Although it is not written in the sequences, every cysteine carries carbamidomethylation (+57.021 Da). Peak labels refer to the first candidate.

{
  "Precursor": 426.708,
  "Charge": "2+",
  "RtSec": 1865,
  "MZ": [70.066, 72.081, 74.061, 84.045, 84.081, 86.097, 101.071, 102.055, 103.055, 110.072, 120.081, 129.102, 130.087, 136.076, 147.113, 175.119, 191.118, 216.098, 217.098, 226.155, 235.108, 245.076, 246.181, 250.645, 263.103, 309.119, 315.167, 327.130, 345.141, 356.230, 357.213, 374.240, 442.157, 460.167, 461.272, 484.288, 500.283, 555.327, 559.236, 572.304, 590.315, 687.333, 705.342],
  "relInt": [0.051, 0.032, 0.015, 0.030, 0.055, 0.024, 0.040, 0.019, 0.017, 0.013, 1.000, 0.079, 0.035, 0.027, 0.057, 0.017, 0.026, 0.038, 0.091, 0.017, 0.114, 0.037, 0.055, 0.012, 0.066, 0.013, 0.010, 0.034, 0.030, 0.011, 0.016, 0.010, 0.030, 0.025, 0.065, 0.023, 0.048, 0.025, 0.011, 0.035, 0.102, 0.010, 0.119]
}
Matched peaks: 72.081 Imm-V | 84.045 Imm-E-H2O | 84.081 Imm-K-NH3 | 101.071 Imm-Q | 102.055 Imm-E | 120.081 Imm-F | 129.102 y(1)-H2O | 130.087 y(1)-NH3 | 147.113 y(1) | 216.098 SQ internal | 235.108 a(2) | 245.076 DE internal | 246.181 y(2) | 263.103 b(2) | 315.167 SQV internal | 327.130 ESQ-H2O internal | 345.141 ESQ internal | 356.230 y(3)-H2O | 357.213 y(3)-NH3 | 374.240 y(3) | 460.167 DESQ internal | 461.272 y(4) | 572.304 y(5)-H2O | 590.315 y(5) | 687.333 y(6)-H2O | 705.342 y(6)
Best candidate: FDESQVK
ID confidence: 0.99
Modified residues: none
Formula: C37H57N9O14
Monoisotopic mass: 851.4025 Da
Explained intensity: 82%
Bond coverage: 6 of 6
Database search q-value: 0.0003
Protein's organism: Segatella baroniae
Neutral mass: 851.401 Da

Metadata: The biological source of the sample is Segatella baroniae B14. Prevotella bryantii B14 was grown anaerobically with or without monensin (ethanol vehicle control) and sampled over 72 h for label-free proteomics. The design compares monensin-treated and control cultures across time points, with triplicate cultures. Enzymatic digestion was performed using trypsin. The fragmentation method was HCD, and the measurements were made on Q Exactive HF.